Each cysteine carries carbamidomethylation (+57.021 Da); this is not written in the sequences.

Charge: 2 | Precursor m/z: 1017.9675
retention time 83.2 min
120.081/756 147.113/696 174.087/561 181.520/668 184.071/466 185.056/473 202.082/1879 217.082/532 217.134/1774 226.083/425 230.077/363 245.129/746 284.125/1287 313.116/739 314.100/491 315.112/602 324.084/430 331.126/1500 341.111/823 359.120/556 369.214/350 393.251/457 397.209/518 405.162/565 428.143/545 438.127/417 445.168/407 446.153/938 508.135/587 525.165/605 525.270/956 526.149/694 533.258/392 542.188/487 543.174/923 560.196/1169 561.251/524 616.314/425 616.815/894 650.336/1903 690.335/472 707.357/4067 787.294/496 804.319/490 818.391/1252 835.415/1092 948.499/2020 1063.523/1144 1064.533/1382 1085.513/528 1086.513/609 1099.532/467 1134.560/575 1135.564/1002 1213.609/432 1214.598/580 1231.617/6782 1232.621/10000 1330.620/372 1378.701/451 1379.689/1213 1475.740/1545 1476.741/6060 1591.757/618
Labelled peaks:
147.113  y1 +K
393.251  y3 +FV
650.336  y5 +PC
707.357  y6 +G
835.415  y7 +Q
948.499  y8 +L
1063.523  y9 +D
1134.560  y10 +A
1231.617  y11 +P
616.314  y11^2
1475.740  y13 +PF
202.082  b2 +NS
331.126  b3 +E
445.168  b4 +N
560.196  b5 +D
804.319  b7 +PF
690.335  y6-NH3
818.391  y7-NH3
1213.609  y11-H2O
1214.598  y11-NH3
184.071  b2-H2O
185.056  b2-NH3
313.116  b3-H2O
314.100  b3-NH3
428.143  b4-NH3
542.188  b5-H2O
543.174  b5-NH3
787.294  b7-NH3
174.087  a2
217.082  internal SE
217.134  internal PF-CO
230.077  internal ND
245.129  internal PF
284.125  internal PAD
315.112  internal GPC
341.111  internal END-H2O
359.120  internal END
397.209  internal PADL
405.162  internal PCF
446.153  internal SEND
525.270  internal PADLQ
120.081  imm. F
1064.533  y9+i
1232.621  y11+i
Interpretation: NSENDPFPADLQGPCFVK (99%)
Modified residues: only the fixed ones
Precursor mass error: +2.5 ppm
Bonds covered: 13 of 17
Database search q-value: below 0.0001
Protein's organism: Toxoplasma gondii
Order taken from the database: N1-S2, P6-F7, P14-C15, F16-V17

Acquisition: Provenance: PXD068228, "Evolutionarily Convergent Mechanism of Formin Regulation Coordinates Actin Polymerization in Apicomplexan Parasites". Origin (species): Toxoplasma gondii ME49. Cleaved with trypsin. For these measurements the instrument was Orbitrap Eclipse.